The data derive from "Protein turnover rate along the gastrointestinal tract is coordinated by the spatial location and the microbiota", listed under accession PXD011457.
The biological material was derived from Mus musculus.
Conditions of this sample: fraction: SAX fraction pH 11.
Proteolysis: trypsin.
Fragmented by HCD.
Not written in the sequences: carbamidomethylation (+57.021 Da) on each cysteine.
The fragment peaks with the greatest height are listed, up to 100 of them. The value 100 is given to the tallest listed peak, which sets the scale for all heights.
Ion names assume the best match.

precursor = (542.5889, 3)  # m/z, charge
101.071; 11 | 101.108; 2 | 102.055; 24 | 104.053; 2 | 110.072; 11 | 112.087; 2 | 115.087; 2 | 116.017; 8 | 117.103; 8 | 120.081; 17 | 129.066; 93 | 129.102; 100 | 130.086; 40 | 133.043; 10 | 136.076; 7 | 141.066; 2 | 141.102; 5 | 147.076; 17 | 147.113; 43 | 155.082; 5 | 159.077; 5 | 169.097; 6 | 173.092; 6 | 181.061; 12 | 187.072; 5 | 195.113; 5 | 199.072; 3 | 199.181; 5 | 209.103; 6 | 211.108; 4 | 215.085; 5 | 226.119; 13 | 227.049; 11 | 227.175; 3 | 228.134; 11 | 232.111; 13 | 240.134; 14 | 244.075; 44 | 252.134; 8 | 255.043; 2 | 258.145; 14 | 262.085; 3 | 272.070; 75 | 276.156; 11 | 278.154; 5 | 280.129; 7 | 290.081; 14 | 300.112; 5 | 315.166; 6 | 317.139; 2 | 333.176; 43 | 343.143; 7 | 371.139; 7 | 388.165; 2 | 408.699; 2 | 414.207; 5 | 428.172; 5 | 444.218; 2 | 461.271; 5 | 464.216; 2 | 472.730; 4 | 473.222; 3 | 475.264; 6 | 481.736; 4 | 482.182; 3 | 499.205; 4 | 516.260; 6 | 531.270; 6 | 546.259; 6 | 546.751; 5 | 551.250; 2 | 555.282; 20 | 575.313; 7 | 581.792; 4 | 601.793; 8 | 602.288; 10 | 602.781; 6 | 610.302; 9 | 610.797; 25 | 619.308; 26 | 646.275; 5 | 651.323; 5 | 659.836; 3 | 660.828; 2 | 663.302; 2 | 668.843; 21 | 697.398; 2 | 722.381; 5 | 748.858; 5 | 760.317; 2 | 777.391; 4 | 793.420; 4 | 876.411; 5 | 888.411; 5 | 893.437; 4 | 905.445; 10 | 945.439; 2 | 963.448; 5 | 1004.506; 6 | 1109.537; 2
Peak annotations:
  147.113 y1
  276.156 y2
  333.176 y3
  461.271 y4
  575.313 y5
  722.381 y6
  793.420 y7
  475.264 y8^2+
  555.282 y9^2+
  619.308 y10^2+
  668.843 y11^2+
  748.858 y12^2+
  290.081 b2
  129.102 y1-18
  130.086 y1-17
  258.145 y2-18
  315.166 y3-18
  610.302 y10-18^2+
  610.797 y10-17^2+
  659.836 y11-18^2+
  272.070 b2-18
  371.139 b3-18
  102.055 a1
  262.085 a2
  159.077 internal-GE-28
  187.072 internal-GE
  228.134 internal-VQ
  317.139 internal-CR
  388.165 internal-CVQ
  101.071 imm Q
  101.108 imm K
  112.087 imm R-17
  120.081 imm F
  133.043 imm C(cam)
Rank 1: ECVQCRAFNKGEK (confidence 0.99)
Mods: only the fixed ones | Chemical formula: C66H108N22O22S2 | Theoretical neutral mass: 1624.7450 Da | Precursor mass error: -0.1 ppm | Measured neutral mass: 1624.745 Da | Stretches of unproven order: none